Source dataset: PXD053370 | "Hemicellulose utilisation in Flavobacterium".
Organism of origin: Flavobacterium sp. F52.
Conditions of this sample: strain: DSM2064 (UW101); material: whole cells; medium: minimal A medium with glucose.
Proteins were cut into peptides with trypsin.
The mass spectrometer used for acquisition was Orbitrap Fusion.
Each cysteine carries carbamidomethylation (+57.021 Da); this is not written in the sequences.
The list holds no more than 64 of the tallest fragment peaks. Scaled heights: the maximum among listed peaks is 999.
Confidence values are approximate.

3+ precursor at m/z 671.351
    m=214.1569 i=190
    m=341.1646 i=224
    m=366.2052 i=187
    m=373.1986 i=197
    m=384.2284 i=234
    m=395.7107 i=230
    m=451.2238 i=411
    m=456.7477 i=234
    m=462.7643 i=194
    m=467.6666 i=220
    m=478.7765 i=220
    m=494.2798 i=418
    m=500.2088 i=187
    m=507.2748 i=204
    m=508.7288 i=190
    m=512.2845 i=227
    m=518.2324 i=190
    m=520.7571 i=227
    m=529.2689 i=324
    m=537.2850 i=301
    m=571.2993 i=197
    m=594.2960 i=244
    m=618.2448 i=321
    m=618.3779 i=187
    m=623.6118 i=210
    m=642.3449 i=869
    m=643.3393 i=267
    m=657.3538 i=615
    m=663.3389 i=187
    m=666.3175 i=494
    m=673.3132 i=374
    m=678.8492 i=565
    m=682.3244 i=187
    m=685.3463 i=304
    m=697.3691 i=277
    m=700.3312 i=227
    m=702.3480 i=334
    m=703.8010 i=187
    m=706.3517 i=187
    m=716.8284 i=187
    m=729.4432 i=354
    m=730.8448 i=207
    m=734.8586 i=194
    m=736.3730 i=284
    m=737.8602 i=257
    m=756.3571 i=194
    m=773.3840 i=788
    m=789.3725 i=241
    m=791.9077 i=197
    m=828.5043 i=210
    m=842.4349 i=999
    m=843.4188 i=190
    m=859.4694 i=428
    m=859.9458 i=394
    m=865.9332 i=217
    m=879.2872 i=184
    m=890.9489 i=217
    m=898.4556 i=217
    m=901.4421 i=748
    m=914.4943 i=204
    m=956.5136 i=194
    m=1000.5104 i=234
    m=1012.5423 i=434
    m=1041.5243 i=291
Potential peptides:
  AALKEEMQVGLNAYALYK (weak)
  AALKEEMQVGINAYALYK (weak)
The sequence fits with Ile and with Leu.
Precursor neutral mass: 2011.031 Da
Fragment annotation under the best match:
    m=214.1569 i=190 = unknown
    m=341.1646 i=224 = unknown
    m=366.2052 i=187 = unknown
    m=373.1986 i=197 = unknown
    m=384.2284 i=234 = unknown
    m=395.7107 i=230 = unknown
    m=451.2238 i=411 = b8(2+)
    m=456.7477 i=234 = unknown
    m=462.7643 i=194 = unknown
    m=467.6666 i=220 = unknown
    m=478.7765 i=220 = unknown
    m=494.2798 i=418 = unknown
    m=500.2088 i=187 = unknown
    m=507.2748 i=204 = unknown
    m=508.7288 i=190 = unknown
    m=512.2845 i=227 = unknown
    m=518.2324 i=190 = unknown
    m=520.7571 i=227 = b10-17(2+)
    m=529.2689 i=324 = b10(2+)
    m=537.2850 i=301 = unknown
    m=571.2993 i=197 = unknown
    m=594.2960 i=244 = unknown
    m=618.2448 i=321 = unknown
    m=618.3779 i=187 = unknown
    m=623.6118 i=210 = unknown
    m=642.3449 i=869 = b6
    m=643.3393 i=267 = unknown
    m=657.3538 i=615 = y5
    m=663.3389 i=187 = unknown
    m=666.3175 i=494 = unknown
    m=673.3132 i=374 = unknown
    m=678.8492 i=565 = unknown
    m=682.3244 i=187 = unknown
    m=685.3463 i=304 = unknown
    m=697.3691 i=277 = unknown
    m=700.3312 i=227 = unknown
    m=702.3480 i=334 = unknown
    m=703.8010 i=187 = unknown
    m=706.3517 i=187 = unknown
    m=716.8284 i=187 = unknown
    m=729.4432 i=354 = unknown
    m=730.8448 i=207 = unknown
    m=734.8586 i=194 = unknown
    m=736.3730 i=284 = unknown
    m=737.8602 i=257 = unknown
    m=756.3571 i=194 = b7-17
    m=773.3840 i=788 = b7
    m=789.3725 i=241 = unknown
    m=791.9077 i=197 = unknown
    m=828.5043 i=210 = unknown
    m=842.4349 i=999 = y7
    m=843.4188 i=190 = unknown
    m=859.4694 i=428 = unknown
    m=859.9458 i=394 = unknown
    m=865.9332 i=217 = unknown
    m=879.2872 i=184 = unknown
    m=890.9489 i=217 = unknown
    m=898.4556 i=217 = unknown
    m=901.4421 i=748 = b8
    m=914.4943 i=204 = unknown
    m=956.5136 i=194 = unknown
    m=1000.5104 i=234 = b9
    m=1012.5423 i=434 = y9
    m=1041.5243 i=291 = unknown